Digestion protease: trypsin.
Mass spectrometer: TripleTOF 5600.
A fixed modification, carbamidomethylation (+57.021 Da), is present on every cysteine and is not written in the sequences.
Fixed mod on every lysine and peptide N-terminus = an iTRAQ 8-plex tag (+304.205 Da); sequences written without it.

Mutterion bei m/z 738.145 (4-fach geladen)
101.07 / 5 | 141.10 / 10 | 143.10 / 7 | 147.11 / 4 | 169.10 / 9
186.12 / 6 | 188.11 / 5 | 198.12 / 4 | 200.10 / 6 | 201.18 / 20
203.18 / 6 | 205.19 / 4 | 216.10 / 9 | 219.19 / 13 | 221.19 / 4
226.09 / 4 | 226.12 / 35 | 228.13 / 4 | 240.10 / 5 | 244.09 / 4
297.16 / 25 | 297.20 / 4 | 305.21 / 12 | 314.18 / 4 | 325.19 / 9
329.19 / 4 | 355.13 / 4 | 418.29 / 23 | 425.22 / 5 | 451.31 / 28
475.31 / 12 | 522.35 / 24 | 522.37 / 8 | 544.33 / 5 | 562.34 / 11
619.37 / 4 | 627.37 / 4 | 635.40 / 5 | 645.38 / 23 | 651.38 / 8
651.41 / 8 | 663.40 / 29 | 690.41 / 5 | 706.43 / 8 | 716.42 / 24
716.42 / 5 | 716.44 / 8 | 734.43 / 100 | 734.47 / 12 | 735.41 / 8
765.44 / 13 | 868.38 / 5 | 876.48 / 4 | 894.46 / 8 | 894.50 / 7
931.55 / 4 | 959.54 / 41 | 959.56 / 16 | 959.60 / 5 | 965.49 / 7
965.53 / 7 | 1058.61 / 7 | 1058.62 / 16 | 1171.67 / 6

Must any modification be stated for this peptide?
No modification to report.

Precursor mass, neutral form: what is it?
2948.551 Da [(m/z − 1.00728) × 4].

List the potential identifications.
- LGSTAPQVLNTSSPAQQAENEAK 99%

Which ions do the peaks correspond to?
734.43 b5 | 959.54 b7 | 226.12 internal PQ | 663.40 b4 | 451.31 y1 | 297.16 internal APQ | 522.35 y2 | 645.38 b4-H2O | 418.29 b1 | 1058.62 b8 | 765.44 y4 | 305.21 intact tag | 475.31 b2 | 562.34 b3 | 216.10 internal NT | 169.10 internal AP | 651.41 y3 | 706.43 a5 | 965.53 y6 | 894.50 y5 | 200.10 internal AQ | 544.33 b3-H2O | 101.07 imm(Q) | 716.42 b5-H2O | 228.13 internal QV | 931.55 a7 | 876.48 y5-H2O | 198.12 internal PQ-CO

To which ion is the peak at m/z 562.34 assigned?
m/z 562.34 is b3: the first 3 residues (LGS), charge 1+.

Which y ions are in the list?
y1, y2, y3, y4, y5 and y6.

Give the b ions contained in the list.
b1, b2, b3, b4, b5, b7 and b8.